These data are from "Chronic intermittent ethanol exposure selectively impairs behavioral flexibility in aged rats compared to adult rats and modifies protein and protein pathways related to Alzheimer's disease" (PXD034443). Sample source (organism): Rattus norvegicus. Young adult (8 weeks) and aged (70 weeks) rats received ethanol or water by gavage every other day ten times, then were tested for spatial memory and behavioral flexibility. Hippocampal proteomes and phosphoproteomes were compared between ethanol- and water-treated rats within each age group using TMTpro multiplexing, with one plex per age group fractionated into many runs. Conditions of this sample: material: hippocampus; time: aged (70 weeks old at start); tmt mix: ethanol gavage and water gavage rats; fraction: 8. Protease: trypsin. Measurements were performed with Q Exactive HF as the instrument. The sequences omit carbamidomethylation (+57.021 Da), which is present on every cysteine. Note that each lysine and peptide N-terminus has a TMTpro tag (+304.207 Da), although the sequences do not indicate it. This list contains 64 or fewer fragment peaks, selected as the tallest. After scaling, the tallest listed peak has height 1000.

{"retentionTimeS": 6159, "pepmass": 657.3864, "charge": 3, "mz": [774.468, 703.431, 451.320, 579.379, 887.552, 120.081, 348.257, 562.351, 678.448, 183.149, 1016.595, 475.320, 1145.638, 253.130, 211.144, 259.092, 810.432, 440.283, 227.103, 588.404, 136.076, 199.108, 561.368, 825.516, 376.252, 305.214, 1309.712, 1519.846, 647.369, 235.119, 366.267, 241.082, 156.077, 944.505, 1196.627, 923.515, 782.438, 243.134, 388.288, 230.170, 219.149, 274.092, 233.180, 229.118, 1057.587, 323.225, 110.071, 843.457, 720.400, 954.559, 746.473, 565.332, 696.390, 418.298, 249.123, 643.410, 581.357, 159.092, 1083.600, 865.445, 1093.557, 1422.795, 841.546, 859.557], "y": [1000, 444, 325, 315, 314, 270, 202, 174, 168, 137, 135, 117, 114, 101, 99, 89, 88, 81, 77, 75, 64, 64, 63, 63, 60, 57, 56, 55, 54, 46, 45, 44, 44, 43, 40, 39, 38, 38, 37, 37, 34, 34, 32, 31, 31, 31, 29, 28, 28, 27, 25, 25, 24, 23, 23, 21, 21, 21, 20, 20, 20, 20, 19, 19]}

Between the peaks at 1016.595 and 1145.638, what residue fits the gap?
Measured gap 129.043 versus residue mass 129.043: a match to glutamate (E).

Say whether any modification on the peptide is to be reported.
No, none.

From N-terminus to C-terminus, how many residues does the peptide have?
A total of 12 residues.

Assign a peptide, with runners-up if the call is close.
AVLDAIEEFVQK
Posterior probability: 99%

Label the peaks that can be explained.
immonium F	120.08
internal-LD	229.12
internal-EE-H2O	241.08
internal-IE	243.13
internal-EE	259.09
intact tag	305.21
a_1	348.26
b_1	376.25
y_1	451.32
b_2	475.32
y_2-H2O	561.37
y_2-NH3	562.35
y_2	579.38
b_3	588.40
y_3	678.45
b_4	703.43
a_5	746.47
b_5	774.47
y_4	825.52
a_6	859.56
b_6	887.55
y_5	954.56
b_7	1016.60
y_6	1083.60
b_8	1145.64
b_11	1519.85

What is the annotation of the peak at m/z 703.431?
m/z 703.431: b_4, the first 4 residues (AVLD), charge 1+.

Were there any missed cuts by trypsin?
Missed sites: 0.

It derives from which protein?
Poly [ADP-ribose] polymerase (Parp14, F1LZ05), residues 1332 to 1343; it is shared, with other genes numbering 1.

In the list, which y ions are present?
y1, y2, y3, y4, y5 and y6.